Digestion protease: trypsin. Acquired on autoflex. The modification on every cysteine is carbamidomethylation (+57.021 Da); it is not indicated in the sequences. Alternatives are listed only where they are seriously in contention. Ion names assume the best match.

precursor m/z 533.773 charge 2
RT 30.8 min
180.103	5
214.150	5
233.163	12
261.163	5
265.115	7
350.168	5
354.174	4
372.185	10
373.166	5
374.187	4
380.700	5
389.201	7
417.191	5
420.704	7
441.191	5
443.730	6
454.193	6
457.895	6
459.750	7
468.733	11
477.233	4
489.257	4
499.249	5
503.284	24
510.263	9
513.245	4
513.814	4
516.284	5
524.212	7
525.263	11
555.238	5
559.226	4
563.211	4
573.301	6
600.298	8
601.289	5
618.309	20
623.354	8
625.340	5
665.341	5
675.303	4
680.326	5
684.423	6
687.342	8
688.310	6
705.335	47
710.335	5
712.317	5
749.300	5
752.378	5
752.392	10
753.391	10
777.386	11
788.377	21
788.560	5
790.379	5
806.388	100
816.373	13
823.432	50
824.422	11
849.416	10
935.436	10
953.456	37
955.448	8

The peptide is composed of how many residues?
9 amino acid residues.

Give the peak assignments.
mz,ion
503.284,y4
618.309,y5 +D
705.335,y6 +S
806.388,y7 +T
953.456,y8 +F
477.233,y8++
261.163,b2 +LF
372.185,y3-H2O
373.166,y3-NH3
600.298,y5-H2O
601.289,y5-NH3
687.342,y6-H2O
688.310,y6-NH3
935.436,y8-H2O
788.377,b7-NH3
233.163,a2
525.263,precursor-NH3++

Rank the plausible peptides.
{"LFTSDLQDK": "almost certain, 99%"}

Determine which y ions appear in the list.
y4, y5, y6, y7 and y8.

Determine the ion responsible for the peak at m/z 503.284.
m/z 503.284 is due to y4, that is, the last 4 residues (LQDK), charge 1+.

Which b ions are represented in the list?
b2.